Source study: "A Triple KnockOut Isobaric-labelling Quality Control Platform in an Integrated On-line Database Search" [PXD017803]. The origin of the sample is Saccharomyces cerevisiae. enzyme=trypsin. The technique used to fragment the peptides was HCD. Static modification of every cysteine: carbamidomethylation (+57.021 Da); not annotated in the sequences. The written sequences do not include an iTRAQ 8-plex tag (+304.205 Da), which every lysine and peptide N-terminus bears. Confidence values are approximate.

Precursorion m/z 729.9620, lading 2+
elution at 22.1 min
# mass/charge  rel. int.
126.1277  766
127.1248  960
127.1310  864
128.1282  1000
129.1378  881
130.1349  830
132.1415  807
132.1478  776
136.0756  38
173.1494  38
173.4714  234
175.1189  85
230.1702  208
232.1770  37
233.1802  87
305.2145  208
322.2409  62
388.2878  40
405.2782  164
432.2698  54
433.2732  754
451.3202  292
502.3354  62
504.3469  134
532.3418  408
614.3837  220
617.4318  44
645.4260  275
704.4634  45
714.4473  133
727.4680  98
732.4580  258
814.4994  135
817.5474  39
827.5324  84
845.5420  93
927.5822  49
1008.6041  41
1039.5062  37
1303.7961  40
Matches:
1. QVLSLYK 0.99
Modified residues: only the fixed ones | Monoisotopic mass: 1457.9067 Da | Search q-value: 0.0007 | Precursor neutral mass: 1457.909 Da | Order not fixed by the main ion series: none
Explained peaks: 433.2732 [b1+], 532.3418 [b2+], 451.3202 [y1+], 645.4260 [b3+], 732.4580 [b4+], 614.3837 [y2+], 305.2145 [whole tag], 405.2782 [a1+], 814.4994 [y4+], 504.3469 [a2+], 714.4473 [b4-H2O+], 727.4680 [y3+], 845.5420 [b5+], 827.5324 [b5-H2O+], 927.5822 [y5+], 704.4634 [a4+], 617.4318 [a3+], 1008.6041 [b6+], 817.5474 [a5+], 136.0756 [imm(Y)]